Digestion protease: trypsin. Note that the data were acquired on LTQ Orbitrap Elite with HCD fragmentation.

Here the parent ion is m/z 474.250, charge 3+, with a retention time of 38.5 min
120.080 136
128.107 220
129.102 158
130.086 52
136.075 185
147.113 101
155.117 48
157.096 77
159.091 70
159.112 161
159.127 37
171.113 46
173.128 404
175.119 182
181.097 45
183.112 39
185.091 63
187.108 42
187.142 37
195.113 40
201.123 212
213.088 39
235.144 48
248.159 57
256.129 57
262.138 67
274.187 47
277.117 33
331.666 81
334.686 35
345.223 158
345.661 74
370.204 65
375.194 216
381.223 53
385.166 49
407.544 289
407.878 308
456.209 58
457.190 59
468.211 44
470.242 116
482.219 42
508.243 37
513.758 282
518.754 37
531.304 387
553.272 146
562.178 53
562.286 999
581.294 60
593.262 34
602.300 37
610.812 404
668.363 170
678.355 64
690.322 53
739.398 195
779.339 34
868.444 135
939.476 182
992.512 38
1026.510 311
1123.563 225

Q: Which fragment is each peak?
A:
* 175.119 = y1
* 274.187 = y2
* 345.223 = y3
* 531.304 = y4
* 668.363 = y5
* 334.686 = y5++
* 739.398 = y6
* 370.204 = y6++
* 868.444 = y7
* 939.476 = y8
* 470.242 = y8++
* 1026.510 = y9
* 513.758 = y9++
* 1123.563 = y10
* 562.286 = y10++
* 375.194 = y10+++
* 610.812 = y11++
* 407.544 = y11+++
* 201.123 = b2
* 602.300 = y11-NH3++
* 183.112 = b2-H2O
* 173.128 = a2
* 157.096 = internal PS-CO
* 171.113 = internal AV
* 185.091 = internal PS
* 195.113 = internal PP
* 256.129 = internal PSA
* 456.209 = internal PSAEA
* 159.091 = immonium W
* 407.878 = y11+++ isotope

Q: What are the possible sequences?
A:
1. VTPPSAEAHWAVR (99%)